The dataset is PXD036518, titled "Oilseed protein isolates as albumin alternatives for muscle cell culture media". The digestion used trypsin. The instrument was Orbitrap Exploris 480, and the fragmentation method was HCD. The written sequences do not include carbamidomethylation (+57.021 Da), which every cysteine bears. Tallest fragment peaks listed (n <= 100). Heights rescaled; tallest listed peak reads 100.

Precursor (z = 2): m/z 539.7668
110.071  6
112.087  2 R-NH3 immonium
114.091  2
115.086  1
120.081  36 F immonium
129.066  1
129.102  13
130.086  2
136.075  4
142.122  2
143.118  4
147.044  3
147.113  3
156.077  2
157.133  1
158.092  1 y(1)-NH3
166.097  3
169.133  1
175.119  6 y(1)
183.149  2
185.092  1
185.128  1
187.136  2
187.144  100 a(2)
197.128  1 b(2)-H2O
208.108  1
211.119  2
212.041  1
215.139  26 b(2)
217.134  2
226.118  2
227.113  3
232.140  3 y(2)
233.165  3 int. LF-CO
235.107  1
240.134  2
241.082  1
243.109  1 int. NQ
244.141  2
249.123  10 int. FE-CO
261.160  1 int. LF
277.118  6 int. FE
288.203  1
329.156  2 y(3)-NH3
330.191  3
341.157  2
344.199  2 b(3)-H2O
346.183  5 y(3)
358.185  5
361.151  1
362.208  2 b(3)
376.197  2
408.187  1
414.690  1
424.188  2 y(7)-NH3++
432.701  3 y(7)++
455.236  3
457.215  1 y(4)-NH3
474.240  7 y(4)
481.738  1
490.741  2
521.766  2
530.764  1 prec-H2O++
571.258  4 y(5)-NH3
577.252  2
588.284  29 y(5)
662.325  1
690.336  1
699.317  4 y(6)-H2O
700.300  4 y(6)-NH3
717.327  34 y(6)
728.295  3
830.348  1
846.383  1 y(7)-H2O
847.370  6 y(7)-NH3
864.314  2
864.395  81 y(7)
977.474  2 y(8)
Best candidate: TLFENQNGR (very high, 99%)
Modifications: none
Elemental formula: C45H71N15O16
Theoretical neutral mass: 1077.5203 Da
Share of listed intensity explained: 78%
Neutral mass: 1077.519 Da
Specificity: one end was not made by the enzyme
Order not fixed by the main ion series: none